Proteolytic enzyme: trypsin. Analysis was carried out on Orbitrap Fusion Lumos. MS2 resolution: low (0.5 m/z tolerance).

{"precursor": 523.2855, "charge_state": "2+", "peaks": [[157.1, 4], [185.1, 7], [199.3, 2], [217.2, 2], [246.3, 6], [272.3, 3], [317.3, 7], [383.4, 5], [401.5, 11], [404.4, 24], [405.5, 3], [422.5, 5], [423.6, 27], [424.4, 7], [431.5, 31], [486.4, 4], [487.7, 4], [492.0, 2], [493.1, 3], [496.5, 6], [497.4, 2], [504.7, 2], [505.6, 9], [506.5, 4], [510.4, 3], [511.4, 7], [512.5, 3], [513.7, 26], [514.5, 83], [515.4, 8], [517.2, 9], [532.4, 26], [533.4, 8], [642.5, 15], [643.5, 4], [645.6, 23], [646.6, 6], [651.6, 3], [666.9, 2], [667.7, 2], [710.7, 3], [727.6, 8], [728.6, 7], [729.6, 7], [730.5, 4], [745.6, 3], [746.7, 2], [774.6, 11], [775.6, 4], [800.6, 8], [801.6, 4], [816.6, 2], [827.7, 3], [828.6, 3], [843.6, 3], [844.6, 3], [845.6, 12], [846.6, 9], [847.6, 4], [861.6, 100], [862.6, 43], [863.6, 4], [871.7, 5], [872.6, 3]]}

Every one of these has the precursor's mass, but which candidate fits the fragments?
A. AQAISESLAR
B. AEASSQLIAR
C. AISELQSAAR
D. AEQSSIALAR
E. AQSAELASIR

The answer is C. b and y ions matched to peaks: 7 for A, 8 for B, 17 for C, 7 for D and 4 for E.

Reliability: 99%
Fragment annotation: 246.3 [y2]; 317.3 [y3]; 404.4 [y4]; 532.4 [y5]; 645.6 [y6]; 774.6 [y7]; 861.6 [y8]; 431.5 [y8^2+]; 272.3 [b3]; 401.5 [b4]; 642.5 [b6]; 729.6 [b7]; 800.6 [b8]; 871.7 [b9]; 383.4 [b4-18]; 496.5 [b5-18]; 486.4 [a5]; 405.5 [y4 isotope]; 497.4 [b5-18 isotope]; 533.4 [y5 isotope]; 643.5 [b6 isotope]; 646.6 [y6 isotope]; 730.5 [b7 isotope]; 775.6 [y7 isotope]; 801.6 [b8 isotope]; 862.6 [y8 isotope]; 872.6 [b9 isotope]